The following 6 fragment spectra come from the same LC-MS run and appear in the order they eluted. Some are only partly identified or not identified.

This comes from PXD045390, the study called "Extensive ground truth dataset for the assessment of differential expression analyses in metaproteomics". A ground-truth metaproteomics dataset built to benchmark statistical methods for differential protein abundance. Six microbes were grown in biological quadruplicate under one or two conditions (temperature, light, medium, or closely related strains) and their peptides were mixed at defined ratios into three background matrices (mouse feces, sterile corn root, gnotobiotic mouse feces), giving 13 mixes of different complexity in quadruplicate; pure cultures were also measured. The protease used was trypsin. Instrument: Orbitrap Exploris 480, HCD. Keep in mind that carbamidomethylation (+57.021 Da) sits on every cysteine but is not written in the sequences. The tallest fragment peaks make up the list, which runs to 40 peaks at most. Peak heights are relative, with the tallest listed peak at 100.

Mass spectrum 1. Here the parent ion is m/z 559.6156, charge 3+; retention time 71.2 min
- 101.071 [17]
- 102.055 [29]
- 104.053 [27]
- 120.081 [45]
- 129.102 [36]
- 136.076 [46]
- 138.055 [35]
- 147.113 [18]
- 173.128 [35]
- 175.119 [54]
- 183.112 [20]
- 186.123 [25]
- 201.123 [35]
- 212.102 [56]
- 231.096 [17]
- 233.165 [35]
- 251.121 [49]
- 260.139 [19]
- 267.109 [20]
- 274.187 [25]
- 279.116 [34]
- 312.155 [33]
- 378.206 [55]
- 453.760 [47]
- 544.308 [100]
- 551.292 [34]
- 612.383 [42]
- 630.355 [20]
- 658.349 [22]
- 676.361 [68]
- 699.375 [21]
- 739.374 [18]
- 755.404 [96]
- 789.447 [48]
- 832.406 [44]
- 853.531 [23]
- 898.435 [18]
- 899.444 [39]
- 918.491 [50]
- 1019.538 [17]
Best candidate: MFIQTEATPNPATQK [probable]
Theoretical neutral mass: 1675.8240 Da; Mass error: +0.6 ppm; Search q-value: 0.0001
Peak assignments: immonium Q (101.071) | immonium E (102.055) | immonium M (104.053) | immonium F (120.081) | y1-H2O (129.102) | y1 (147.113) | a2 (251.121) | b2 (279.116) | y7^2 (378.206) | y5 (544.308) | y6 (658.349) | y7 (755.404)
Probably co-isolated: VTEISLSDVR, 2+, precursor 559.80. Ions: y1 (175.119) | b2 (201.123) | y2 (274.187) | y6 (676.361) | y7 (789.447) | y8 (918.491) | y9 (1019.538)

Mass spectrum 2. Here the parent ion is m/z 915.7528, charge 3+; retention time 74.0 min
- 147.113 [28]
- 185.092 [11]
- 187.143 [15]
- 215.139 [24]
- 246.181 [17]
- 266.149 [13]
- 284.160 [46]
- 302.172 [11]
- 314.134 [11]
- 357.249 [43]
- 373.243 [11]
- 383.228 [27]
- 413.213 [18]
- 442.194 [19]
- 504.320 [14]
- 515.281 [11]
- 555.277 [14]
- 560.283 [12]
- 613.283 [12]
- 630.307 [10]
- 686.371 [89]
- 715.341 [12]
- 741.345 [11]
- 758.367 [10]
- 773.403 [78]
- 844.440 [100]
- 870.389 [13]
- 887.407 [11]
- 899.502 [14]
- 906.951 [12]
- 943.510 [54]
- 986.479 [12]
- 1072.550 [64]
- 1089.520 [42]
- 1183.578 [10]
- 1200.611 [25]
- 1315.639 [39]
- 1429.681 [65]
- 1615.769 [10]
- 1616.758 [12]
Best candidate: SPEQLQNEAAAANSNMPEHLSDTYK [probable]
Theoretical neutral mass: 2744.2348 Da; Mass error: +0.6 ppm; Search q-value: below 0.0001
Peak assignments: y1 (147.113) | b2 (185.092) | b3 (314.134) | b4 (442.194) | b5 (555.277) | y5 (613.283) | y9 (1089.520)

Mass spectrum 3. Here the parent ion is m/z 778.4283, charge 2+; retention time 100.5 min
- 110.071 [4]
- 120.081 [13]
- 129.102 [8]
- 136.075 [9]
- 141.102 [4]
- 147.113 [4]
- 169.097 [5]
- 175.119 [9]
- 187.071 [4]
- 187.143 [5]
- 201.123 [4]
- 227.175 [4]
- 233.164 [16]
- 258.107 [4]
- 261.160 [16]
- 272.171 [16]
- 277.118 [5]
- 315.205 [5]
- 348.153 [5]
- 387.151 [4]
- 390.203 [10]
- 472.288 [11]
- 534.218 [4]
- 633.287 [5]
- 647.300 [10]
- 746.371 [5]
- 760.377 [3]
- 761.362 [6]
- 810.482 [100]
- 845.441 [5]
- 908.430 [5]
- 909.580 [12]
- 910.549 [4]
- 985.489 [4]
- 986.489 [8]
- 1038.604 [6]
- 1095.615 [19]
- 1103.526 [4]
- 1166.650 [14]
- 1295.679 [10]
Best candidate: IFEAGEVPAGLPTVR [confident]
Theoretical neutral mass: 1554.8406 Da; Mass error: +0.9 ppm; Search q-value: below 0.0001
Peak assignments: immonium F (120.081) | internal PA-CO (141.102) | internal PA (169.097) | y1 (175.119) | internal GE (187.071) | internal TV (201.123) | a2 (233.164) | internal EAG (258.107) | b2 (261.160) | internal FE (277.118) | internal FEA (348.153) | internal EAGE (387.151) | b3 (390.203) | y4 (472.288) | b6 (647.300) | b7 (746.371) | y8 (810.482) | y10 (1038.604) | y11 (1095.615) | y12 (1166.650)

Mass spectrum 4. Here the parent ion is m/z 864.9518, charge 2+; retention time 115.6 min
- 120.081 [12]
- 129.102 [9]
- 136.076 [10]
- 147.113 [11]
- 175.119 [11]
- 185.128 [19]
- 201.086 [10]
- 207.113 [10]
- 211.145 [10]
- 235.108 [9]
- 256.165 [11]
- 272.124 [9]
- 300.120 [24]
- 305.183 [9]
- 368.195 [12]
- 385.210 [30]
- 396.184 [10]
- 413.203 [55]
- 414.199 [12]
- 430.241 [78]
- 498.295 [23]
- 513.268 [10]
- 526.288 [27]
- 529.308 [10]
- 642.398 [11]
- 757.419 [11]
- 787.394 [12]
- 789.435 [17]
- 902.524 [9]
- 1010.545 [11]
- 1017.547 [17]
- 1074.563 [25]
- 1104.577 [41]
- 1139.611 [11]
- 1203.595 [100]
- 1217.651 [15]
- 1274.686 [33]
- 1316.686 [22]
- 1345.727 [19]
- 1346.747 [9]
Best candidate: AGNGLLEGM(+15.99)LDLVPSAR [confident]
Theoretical neutral mass: 1727.8876 Da; Mass error: +0.8 ppm; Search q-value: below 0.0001
Peak assignments: y1 (175.119) | b5-NH3 (396.184) | y4 (430.241) | y5 (529.308) | y6 (642.398) | y7 (757.419) | y9 (1017.547) | y10 (1074.563) | y11-CH4SO (1139.611) | y11 (1203.595) | y12 (1316.686)

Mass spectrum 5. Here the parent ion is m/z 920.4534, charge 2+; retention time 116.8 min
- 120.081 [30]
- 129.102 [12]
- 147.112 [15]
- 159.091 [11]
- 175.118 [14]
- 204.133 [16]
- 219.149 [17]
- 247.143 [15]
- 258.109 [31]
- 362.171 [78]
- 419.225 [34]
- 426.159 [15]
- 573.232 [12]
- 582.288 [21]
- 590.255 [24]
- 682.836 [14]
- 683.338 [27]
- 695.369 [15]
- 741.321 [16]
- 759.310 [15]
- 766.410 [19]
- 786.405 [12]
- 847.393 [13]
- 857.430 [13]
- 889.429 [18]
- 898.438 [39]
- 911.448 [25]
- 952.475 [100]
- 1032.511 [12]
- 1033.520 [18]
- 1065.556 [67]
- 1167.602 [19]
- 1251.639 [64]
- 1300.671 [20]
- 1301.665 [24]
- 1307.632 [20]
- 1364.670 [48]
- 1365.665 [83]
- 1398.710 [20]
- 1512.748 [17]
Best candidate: FVDLPSFGGPEVM(+15.99)MIGK [possible]; FVDLPSFGGPEVMM(+15.99)IGK [possible]
Localization is not certain.
Peak assignments, assuming the first: immonium F (120.081) | y1-H2O (129.102) | y1 (147.112) | y2 (204.133) | a2 (219.149) | b2 (247.143) | b3 (362.171) | y11-H2O^2 (582.288) | y13^2 (683.338) | precursor-H2O^2 (911.448) | y13 (1365.665)
Probably co-isolated: AADANFWLGEALYSQGK, 2+, precursor 920.95. Ions: b3 (258.109) | y4 (419.225) | b6 (590.255) | y6 (695.369) | y7 (766.410) | y9 (952.475) | y10 (1065.556) | y11 (1251.639) | y12 (1398.710) | y13 (1512.748)

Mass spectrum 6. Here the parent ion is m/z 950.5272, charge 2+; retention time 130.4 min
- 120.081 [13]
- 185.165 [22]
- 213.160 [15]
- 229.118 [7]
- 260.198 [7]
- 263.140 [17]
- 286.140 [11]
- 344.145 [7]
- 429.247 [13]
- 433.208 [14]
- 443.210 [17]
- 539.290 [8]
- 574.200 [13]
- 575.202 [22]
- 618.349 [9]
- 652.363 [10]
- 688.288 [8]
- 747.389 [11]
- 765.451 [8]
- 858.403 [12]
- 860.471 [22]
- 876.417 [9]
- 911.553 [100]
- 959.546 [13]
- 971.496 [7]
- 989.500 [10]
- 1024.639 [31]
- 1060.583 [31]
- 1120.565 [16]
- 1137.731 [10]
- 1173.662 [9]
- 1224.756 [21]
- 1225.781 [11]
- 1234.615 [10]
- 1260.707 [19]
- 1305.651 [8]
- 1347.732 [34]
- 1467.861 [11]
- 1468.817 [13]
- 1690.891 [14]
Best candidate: FGLDGGESLIPALEQILK [probable]
Theoretical neutral mass: 1899.0353 Da; Mass error: +2.4 ppm; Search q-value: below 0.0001
Peak assignments: immonium F (120.081) | y2 (260.198) | internal GLD (286.140) | b4 (433.208) | b9-H2O (858.403) | b9 (876.417) | y8 (911.553) | b10-H2O (971.496) | b10 (989.500) | y9 (1024.639) | y10 (1137.731) | y11 (1224.756) | y14 (1467.861)